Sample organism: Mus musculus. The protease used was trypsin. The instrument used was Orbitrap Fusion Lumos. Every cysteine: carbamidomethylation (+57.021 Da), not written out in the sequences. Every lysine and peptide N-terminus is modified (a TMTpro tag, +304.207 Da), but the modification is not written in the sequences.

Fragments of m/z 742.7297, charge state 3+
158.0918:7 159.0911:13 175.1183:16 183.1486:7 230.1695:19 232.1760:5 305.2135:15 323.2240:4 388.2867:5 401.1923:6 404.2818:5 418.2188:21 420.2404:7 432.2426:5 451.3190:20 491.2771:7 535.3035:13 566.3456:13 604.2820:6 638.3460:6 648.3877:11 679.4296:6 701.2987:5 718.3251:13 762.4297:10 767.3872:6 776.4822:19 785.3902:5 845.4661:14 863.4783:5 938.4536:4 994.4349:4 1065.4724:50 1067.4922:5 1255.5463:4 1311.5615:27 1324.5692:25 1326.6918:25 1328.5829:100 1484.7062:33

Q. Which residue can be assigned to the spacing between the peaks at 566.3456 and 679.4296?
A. The interval measures 113.0840 and matches leucine or isoleucine (L/I), residue mass 113.0841.

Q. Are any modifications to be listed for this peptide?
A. No, nothing to report.

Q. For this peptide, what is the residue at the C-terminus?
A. K, lysine.

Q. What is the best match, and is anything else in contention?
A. TELNTAADSDQPLDK
Confidence in the match: confident
Next best: nothing close

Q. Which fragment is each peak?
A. y1 (451.3190); y4 (776.4822); cleaved tag (305.2135); b5-H2O (845.4661); b2 (535.3035); y2 (566.3456); b3 (648.3877); b4 (762.4297); y3 (679.4296); b5 (863.4783)
Probably co-isolated: DAFENGEWGR, charge 2, m/z 742.86; its peaks: y1 (175.1183); y3 (418.2188); b2 (491.2771); y5 (604.2820); b3 (638.3460); y6 (718.3251); b4 (767.3872); b6 (938.4536); y8 (994.4349); y9 (1065.4724); b7 (1067.4922)